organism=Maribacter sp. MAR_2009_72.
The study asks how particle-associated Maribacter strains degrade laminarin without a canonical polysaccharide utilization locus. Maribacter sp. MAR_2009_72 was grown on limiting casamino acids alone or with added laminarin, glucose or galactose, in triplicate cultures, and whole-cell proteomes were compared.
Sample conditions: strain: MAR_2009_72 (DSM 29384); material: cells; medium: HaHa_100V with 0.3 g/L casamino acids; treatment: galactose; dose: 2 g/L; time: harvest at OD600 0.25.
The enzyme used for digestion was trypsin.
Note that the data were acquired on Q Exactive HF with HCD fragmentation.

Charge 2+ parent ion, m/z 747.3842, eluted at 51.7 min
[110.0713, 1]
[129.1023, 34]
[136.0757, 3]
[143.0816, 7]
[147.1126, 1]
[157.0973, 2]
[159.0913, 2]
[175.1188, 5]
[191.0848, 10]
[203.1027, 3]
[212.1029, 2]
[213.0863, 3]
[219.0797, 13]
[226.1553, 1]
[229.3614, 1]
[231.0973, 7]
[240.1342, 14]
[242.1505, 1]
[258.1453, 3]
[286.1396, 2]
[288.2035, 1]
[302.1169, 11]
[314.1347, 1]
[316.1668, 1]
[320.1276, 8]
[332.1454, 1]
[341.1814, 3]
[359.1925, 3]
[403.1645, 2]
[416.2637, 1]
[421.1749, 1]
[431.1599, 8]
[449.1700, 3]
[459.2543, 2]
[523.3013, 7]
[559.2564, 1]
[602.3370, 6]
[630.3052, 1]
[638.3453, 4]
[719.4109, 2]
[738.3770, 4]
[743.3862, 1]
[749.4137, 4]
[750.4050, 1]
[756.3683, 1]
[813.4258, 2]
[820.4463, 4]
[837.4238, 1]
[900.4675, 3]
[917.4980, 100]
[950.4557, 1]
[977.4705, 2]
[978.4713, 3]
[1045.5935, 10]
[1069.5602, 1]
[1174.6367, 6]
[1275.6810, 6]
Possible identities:
- SMTEKPAFWQLR 99%
Modified residues: none
Share of listed intensity explained: 79%
Bond coverage: 10 of 11
Specificity: one end was not made by the enzyme
Assignments: 159.0913 imm(W); 175.1188 y1; 191.0848 a2; 203.1027 int. TE-CO; 213.0863 int. TE-H2O; 219.0797 b2; 226.1553 int. KP; 231.0973 int. TE; 240.1342 int. EK-H2O; 242.1505 int. QL; 258.1453 int. EK; 288.2035 y2; 302.1169 b3-H2O; 316.1668 int. PAF; 320.1276 b3; 341.1814 int. TEK-H2O; 359.1925 int. TEK; 416.2637 y3; 421.1749 a4; 431.1599 b4-H2O; 449.1700 b4; 459.2543 y7(2+); 523.3013 y8(2+); 559.2564 b5-H2O; 602.3370 y4; 630.3052 int. PAFWQ; 638.3453 y10(2+); 738.3770 precursor-H2O(2+); 743.3862 int. PAFWQL; 749.4137 y5; 820.4463 y6; 900.4675 y7-NH3; 917.4980 y7; 1045.5935 y8; 1174.6367 y9; 1275.6810 y10